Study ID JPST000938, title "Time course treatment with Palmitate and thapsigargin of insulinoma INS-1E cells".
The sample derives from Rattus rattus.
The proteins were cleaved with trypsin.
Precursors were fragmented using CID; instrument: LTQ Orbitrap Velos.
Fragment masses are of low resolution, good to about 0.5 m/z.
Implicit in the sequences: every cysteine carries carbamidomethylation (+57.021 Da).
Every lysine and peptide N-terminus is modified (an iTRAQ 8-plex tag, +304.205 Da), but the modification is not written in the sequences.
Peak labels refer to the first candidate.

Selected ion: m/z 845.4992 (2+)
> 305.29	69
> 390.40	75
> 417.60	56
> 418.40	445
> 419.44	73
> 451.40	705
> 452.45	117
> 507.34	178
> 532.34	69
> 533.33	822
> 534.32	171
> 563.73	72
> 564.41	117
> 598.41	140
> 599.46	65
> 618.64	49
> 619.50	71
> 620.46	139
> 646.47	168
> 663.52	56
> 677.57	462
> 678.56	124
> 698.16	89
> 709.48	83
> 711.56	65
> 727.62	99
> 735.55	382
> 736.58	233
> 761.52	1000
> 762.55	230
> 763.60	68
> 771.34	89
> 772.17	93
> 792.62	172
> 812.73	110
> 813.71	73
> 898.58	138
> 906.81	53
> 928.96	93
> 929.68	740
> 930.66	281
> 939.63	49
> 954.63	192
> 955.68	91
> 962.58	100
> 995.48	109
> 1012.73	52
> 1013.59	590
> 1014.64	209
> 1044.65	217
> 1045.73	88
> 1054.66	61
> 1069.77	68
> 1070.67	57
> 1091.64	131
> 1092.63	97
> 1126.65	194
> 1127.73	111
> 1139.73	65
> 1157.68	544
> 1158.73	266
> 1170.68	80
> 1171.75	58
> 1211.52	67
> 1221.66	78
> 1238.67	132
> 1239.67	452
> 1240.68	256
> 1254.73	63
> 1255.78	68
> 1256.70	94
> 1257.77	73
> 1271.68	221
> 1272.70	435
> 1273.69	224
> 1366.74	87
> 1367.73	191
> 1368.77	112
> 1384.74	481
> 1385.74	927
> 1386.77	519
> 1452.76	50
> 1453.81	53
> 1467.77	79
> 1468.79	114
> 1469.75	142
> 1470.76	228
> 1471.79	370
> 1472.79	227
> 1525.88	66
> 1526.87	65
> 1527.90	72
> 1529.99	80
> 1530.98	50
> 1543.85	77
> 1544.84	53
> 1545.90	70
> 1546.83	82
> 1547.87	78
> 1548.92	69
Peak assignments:
390.40 a1
418.40 b1
419.44 b1 M+1
451.40 y1
452.45 y1 M+1
507.34 b6²⁺
533.33 b2
534.32 b2 M+1
564.41 y2
620.46 b8²⁺
646.47 b3
677.57 y3
678.56 y3 M+1
761.52 b4
762.55 b4 M+1
792.62 y4
898.58 b5
929.68 y5
930.66 y5 M+1
995.48 b6-H2O
1013.59 b6
1014.64 b6 M+1
1044.65 y6
1045.73 y6 M+1
1126.65 b7
1127.73 b7 M+1
1139.73 y7-H2O
1157.68 y7
1158.73 y7 M+1
1221.66 b8-H2O
1239.67 b8
1240.68 b8 M+1
1254.73 y8-H2O
1255.78 y8-NH3
1272.70 y8
1273.69 y8 M+1
Assignment: IDLDHDLIK (near certain)
Modifications: only the fixed ones
Molecular formula: C62[13C]14H128N18[15N]2O22
Precursor mass error: -5.0 ppm
Explained intensity: 55%
Cleavages seen: 8 of 8
Neutral mass: 1688.984 Da
Stretches of unproven order: none